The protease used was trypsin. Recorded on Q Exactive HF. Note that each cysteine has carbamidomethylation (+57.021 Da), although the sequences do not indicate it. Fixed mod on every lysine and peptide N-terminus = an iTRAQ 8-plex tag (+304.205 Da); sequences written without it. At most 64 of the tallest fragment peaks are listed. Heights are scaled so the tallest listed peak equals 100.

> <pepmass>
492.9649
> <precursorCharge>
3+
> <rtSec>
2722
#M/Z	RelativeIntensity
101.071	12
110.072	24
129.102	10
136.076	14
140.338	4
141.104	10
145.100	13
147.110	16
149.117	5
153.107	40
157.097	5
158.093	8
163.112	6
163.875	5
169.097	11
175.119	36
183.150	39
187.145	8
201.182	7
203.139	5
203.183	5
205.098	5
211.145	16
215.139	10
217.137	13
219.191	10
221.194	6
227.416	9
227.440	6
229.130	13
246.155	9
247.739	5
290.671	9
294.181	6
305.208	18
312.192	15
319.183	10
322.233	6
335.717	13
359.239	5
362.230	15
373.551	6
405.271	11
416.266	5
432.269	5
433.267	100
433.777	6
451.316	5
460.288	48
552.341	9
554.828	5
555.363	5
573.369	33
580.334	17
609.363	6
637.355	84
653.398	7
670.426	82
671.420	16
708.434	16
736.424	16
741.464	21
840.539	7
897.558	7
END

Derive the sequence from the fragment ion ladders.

The precursor ion at m/z 492.9649 carries charge 3+, so its neutral mass is 1475.873 Da.

y ions in order from the C-terminus, measured from water plus a proton (19.018):
y1 175.119: +156.101 = R
y2 246.155: +71.036 = A
y3 359.239: +113.084 = L/I
y4 460.288: +101.049 = T
y5 573.369: +113.081 = L/I
y6 670.426: +97.057 = P
y7 741.464: +71.038 = A
y8 840.539: +99.075 = V
y9 897.558: +57.019 = G
Difference between MH+ and the last y ion: 579.32 = possibly F + Q, after taking off the terminal +304.21 (order not shown)

The b-ion series, read from the N-terminus, with a start of 1.007 (one proton):
b1 433.267: +432.260 = Q with the terminal +304.21
b2 580.334: +147.067 = F
b3 637.355: +57.021 = G
b4 736.424: +99.069 = V

Record: peptide QFGVAPITIAR, matched; mass 1475.877 Da, calculated. The steps do not tell L from I, so the letters chosen there are not shown by the ladders.

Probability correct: 99%
Peaks accounted for:
  433.267 b1
  637.355 b3
  670.426 y6
  460.288 y4
  183.150 internal PI-CO
  175.119 y1
  573.369 y5
  741.464 y7
  580.334 b2
  211.145 internal PI
  736.424 b4
  708.434 a4
  312.192 internal PIT
  362.230 y7-H2O++
  335.717 y6++
  229.130 y2-NH3
  101.071 Q immonium
  169.097 internal AP
  405.271 a1
  129.102 internal GV-CO
  141.104 internal AP-CO
  215.139 internal IT
  246.155 y2
  552.341 a2
  158.093 y1-NH3
  187.145 internal IT-CO
  840.539 y8
  897.558 y9
  653.398 y6-NH3
  609.363 a3
  294.181 internal PIT-H2O
  359.239 y3
  205.098 internal FG
  157.097 internal GV
  555.363 y5-H2O